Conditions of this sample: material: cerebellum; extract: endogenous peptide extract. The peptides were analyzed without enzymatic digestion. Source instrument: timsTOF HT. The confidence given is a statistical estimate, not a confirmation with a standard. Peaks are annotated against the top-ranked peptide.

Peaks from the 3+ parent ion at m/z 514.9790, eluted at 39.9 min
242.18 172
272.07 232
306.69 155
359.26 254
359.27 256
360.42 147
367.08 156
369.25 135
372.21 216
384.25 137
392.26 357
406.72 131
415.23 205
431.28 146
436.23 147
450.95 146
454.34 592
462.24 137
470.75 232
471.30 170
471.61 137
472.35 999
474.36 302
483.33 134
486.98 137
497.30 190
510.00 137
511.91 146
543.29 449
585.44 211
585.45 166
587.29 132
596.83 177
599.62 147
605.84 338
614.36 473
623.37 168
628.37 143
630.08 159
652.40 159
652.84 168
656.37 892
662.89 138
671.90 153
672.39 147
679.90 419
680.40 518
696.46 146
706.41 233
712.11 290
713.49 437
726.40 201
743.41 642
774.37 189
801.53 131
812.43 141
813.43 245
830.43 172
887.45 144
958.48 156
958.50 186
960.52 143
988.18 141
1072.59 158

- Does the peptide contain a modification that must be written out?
  No, nothing to report.

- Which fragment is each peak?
    359.26 y3 +KVL
  472.35 y4 +L
  585.44 y5 +L
  713.49 y6 +Q
  679.90 y12++
  543.29 b5
  656.37 b6 +L
  743.41 b7 +S
  372.21 b7++
  830.43 b8 +S
  958.50 b9 +Q
  706.41 b13++
  454.34 y4-H2O
  696.46 y6-NH3
  392.26 y7-NH3++
  812.43 b8-H2O
  406.72 b8-H2O++
  470.75 b9-H2O++
  628.37 a6
  483.33 int QLLK
  680.40 y12++ M+1

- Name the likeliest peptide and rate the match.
  AISRDLSSQLLKVL
Match confidence: 99%

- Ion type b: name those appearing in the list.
  b5, b6, b7, b8, b9 and b13.

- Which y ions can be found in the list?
  y3, y4, y5, y6 and y12.

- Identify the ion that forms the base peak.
  The annotation at m/z 472.35 is y4, which stands for the last 4 residues (LKVL), charge 1+.

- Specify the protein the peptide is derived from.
  Cytoplasmic dynein 1 heavy chain 1 (Dync1h1, Q9JHU4), residues 381 to 394.